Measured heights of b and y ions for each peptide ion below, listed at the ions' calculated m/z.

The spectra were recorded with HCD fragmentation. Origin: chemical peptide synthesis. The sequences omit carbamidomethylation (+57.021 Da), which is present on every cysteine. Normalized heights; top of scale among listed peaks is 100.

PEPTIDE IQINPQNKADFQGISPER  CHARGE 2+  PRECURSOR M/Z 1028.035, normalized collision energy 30
793.900   100 y14^2
242.150   75 b2
1586.792   45 y14
850.921   41 y15^2
907.463   35 y16^2
1119.543   35 y10
933.479   31 y8
488.246   28 y4
1048.506   21 y9
355.234   20 b3
401.214   18 y3
1361.681   17 y12
658.352   16 y6
469.277   15 b4
1247.638   15 y11
175.119   10 y1
971.492   10 y17^2
1700.835   10 y15
786.410   9 y7
1122.590   9 b10
1813.919   5 y16
681.344   4 y12^2
1007.563   4 b9
1489.739   4 y13
601.330   3 y5
694.388   3 b6
745.373   3 y13^2
566.330   2 b5
808.431   2 b7
936.526   2 b8
1269.659   2 b11
1397.717   2 b12
1567.823   2 b14
1654.855   1 b15

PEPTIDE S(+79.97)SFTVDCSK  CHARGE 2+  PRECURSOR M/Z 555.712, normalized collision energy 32
709.319   100 y6
509.202   32 y4
608.271   27 y5
394.175   18 y3
856.387   15 y7
234.145   7 y2
147.113   5 y1
402.106   5 b3
943.419   4 y8
428.697   3 y7^2
255.038   1 b2

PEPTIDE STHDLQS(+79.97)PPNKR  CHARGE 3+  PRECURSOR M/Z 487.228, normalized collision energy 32
514.310   100 y4
306.185   70 y5^2
611.362   56 y5
441.173   30 b4
554.257   28 b5
175.119   24 y1
189.087   15 b2
326.146   13 b3
417.257   8 y3
636.298   7 y10^2
682.315   7 b6
257.658   5 y4^2
778.361   4 y6
303.214   3 y2